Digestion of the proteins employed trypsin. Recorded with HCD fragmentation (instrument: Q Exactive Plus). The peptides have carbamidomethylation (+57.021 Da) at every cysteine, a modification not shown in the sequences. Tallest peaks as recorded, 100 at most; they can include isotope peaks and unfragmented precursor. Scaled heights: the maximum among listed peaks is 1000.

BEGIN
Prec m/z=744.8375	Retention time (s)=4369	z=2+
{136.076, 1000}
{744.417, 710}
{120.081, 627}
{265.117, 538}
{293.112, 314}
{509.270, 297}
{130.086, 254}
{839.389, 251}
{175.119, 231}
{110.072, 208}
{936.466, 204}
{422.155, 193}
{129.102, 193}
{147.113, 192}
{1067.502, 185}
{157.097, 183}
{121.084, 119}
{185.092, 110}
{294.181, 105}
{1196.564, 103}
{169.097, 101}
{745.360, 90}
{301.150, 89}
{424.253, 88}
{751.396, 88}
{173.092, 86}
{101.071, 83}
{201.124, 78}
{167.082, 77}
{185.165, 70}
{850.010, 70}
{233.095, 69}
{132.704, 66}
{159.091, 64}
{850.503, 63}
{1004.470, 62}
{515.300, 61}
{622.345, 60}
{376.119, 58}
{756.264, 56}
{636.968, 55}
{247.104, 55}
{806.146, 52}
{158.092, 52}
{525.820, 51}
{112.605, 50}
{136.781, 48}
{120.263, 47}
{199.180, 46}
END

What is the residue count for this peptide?
12 residues in total.

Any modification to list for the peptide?
No, none to report.

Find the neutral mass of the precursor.
1487.660 Da, which is the difference m/z − 1.00728 multiplied by 2.

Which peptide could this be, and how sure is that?
#1 YEEMNAEISQFK - 0.99

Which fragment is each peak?
m/z 101.071: imm(Q)
m/z 120.081: imm(F)
m/z 121.084: imm(F)+i
m/z 129.102: y1-H2O
m/z 130.086: y1-NH3
m/z 136.076: imm(Y)
m/z 147.113: y1
m/z 201.124: internal-IS
m/z 265.117: a2
m/z 293.112: b2
m/z 294.181: y2
m/z 422.155: b3
m/z 509.270: y4
m/z 751.396: y6
m/z 936.466: y8
m/z 1196.564: y10

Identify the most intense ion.
The peak at m/z 136.076 comes from imm(Y), that is, the immonium ion of tyrosine.

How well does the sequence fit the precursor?
m/z calculated: 744.8374. Resulting error: +0.1 ppm.

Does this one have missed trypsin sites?
No missed cleavages.

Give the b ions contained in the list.
b2 and b3.